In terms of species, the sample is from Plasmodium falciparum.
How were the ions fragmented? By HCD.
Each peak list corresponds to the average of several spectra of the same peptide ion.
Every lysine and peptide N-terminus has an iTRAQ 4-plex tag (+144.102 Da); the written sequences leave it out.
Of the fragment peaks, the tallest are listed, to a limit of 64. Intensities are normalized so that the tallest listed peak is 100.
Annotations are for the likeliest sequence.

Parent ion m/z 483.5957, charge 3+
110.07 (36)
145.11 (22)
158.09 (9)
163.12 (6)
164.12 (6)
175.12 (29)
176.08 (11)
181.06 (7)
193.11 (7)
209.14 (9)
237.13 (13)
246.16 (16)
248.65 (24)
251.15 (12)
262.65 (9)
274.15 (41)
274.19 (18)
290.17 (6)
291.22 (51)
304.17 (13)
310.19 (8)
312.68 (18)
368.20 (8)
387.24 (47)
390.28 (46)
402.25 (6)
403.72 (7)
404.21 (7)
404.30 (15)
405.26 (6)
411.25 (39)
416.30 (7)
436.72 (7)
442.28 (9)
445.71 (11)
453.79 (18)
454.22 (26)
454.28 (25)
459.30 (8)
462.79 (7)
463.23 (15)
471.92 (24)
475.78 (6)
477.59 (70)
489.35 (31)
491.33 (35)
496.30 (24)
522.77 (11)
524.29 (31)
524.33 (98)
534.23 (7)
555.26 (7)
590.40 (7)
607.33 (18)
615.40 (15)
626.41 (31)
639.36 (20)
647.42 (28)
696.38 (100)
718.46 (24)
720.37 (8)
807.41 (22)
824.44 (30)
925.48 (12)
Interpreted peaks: 696.38 is y6, 524.33 is y4, 477.59 is precursor-H2O 3+, 387.24 is b2, 274.15 is b1, 411.25 is y3, 110.07 is H immonium, 524.29 is b3, 824.44 is y7, 175.12 is y1, 454.22 is b7-H2O 2+, 496.30 is a3, 807.41 is y7-NH3, 145.11 is tag ion, 639.36 is y5, 274.19 is y2, 607.33 is b4-H2O, 246.16 is a1, 463.23 is b7 2+, 304.17 is b4-H2O 2+, 237.13 is internal-HV, 251.15 is internal-IH, 522.77 is y9-H2O 2+, 158.09 is y1-NH3, 209.14 is internal-HV-CO, 262.65 is b3 2+, 368.20 is b5-H2O 2+, 404.21 is y7-NH3 2+, 403.72 is y7-H2O 2+
Assignment: EIHTQGDLHVR (0.99)
Calculated mass: 1447.7654 Da
Matched intensity: 60%
Bonds covered: 10 of 10
Residues whose order the peaks leave open: none